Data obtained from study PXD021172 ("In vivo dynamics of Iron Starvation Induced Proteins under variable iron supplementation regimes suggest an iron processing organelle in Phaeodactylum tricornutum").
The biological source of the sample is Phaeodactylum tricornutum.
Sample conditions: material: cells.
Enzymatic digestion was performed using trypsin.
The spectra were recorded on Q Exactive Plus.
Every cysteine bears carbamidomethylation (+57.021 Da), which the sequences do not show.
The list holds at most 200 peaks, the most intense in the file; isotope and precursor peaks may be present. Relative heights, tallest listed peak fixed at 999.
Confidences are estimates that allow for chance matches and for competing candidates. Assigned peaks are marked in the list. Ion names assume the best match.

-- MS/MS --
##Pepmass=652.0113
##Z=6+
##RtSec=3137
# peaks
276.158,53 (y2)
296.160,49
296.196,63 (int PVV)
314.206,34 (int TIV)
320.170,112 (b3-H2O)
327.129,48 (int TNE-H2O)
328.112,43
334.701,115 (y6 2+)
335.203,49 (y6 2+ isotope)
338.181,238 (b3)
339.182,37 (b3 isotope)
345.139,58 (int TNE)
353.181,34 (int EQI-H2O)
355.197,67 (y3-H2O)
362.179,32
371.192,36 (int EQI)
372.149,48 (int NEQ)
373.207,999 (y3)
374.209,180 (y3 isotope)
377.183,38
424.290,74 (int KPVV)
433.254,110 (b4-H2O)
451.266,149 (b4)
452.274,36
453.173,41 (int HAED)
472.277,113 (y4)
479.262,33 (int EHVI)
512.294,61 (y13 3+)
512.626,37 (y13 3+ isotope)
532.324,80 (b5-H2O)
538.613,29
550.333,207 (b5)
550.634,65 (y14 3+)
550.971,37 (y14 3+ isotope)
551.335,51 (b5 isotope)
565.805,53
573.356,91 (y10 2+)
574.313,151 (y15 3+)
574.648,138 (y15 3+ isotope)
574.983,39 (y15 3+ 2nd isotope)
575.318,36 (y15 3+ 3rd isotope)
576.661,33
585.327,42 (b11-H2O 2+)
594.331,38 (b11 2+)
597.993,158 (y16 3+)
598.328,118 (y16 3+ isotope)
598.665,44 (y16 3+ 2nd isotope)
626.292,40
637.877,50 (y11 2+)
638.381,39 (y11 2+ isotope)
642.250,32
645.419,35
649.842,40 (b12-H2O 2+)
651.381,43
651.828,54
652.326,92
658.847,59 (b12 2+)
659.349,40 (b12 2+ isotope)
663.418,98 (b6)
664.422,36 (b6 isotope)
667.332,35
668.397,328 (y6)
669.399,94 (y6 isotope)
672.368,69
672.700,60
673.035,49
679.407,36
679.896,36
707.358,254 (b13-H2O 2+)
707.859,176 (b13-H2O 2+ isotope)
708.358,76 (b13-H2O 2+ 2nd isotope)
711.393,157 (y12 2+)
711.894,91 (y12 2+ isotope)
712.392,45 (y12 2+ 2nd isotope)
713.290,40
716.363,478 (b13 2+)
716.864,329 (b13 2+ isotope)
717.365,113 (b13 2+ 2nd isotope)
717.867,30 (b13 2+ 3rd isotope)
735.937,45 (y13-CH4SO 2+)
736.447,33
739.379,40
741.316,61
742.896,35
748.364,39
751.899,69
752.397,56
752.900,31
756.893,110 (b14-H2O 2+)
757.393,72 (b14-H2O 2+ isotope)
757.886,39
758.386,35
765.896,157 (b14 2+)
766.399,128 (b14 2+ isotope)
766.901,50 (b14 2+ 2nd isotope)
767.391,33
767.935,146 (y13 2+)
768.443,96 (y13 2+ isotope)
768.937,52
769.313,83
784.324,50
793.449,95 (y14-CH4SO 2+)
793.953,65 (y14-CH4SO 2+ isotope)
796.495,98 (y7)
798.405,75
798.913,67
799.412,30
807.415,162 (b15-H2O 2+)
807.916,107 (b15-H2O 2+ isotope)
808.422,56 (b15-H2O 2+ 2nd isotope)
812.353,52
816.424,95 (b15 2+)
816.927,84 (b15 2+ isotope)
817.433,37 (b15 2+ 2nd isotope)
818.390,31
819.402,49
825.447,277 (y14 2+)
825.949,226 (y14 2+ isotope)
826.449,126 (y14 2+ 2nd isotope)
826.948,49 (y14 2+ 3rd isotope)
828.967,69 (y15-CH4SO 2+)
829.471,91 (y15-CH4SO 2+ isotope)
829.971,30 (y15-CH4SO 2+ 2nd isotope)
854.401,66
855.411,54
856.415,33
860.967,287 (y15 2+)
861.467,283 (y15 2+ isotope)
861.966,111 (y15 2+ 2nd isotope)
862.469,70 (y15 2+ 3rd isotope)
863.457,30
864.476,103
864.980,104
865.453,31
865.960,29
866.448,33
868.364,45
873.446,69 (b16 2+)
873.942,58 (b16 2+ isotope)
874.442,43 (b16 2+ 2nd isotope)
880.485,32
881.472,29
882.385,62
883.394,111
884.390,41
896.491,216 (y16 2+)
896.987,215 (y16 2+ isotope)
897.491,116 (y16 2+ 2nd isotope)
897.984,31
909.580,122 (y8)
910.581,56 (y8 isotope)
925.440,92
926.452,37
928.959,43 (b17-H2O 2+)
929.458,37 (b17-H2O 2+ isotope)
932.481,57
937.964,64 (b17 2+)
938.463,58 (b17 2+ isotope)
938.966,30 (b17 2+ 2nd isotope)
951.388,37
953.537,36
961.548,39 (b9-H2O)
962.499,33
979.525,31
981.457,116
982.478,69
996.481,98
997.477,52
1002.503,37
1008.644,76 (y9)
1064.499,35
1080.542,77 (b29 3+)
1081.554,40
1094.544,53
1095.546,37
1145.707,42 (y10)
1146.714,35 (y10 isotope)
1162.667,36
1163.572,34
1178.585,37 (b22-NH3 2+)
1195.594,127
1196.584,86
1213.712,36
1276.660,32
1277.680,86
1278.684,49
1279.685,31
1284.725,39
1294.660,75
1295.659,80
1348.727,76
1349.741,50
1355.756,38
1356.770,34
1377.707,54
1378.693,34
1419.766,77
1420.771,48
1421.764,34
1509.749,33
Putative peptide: VHTIVISTQHAEDVTNEQIAADLM(ox)EHVIKPVVPEK, probability 0.99
PTMs: oxidation on M24
Error: +1.1 ppm
Backbone bonds with an ion: 25 of 34
Protein: S-adenosylmethionine synthase (PHATRDRAFT_bd913, B7S466)
Position in protein: 187-221
Precursor neutral mass: 3906.024 Da